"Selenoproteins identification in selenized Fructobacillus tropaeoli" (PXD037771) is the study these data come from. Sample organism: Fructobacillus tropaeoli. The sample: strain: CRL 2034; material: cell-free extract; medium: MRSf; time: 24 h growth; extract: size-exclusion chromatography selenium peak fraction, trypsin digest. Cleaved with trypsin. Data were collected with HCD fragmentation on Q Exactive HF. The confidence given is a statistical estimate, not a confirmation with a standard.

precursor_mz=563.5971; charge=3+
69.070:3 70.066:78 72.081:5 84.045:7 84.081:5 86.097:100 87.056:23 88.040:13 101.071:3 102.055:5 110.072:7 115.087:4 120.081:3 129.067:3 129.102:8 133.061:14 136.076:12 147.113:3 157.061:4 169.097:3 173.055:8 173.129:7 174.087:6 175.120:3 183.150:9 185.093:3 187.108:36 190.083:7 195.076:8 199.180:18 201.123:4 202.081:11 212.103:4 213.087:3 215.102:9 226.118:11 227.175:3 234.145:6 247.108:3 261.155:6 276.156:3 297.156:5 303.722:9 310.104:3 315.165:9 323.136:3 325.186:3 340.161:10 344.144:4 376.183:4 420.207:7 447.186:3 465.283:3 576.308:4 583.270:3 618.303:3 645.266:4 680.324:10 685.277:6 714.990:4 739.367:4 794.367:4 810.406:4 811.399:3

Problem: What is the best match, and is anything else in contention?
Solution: ETDPQNPINPYGESK
Estimated confidence: confident, 99%

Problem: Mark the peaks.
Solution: y1 +K (147.11), y2 +S (234.15), y4 +GE (420.21), y5 +Y (583.27), y6 +P (680.32), y7 +N (794.37), b6 (685.28), y1-H2O (129.10), b2-H2O (213.09), a1 (102.06), int NP (212.10), int PQ (226.12), int NPI (325.19), int PQN (340.16), int PYGE (447.19), Imm-P (70.07), Imm-E-H2O (84.05), Imm-K-NH3 (84.08), Imm-L/I (86.10), Imm-N (87.06), Imm-D (88.04), Imm-Q (101.07), Imm-Y (136.08)

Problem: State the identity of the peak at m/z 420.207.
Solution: m/z 420.207 corresponds to y4, i.e. the last 4 residues (GESK), charge 1+.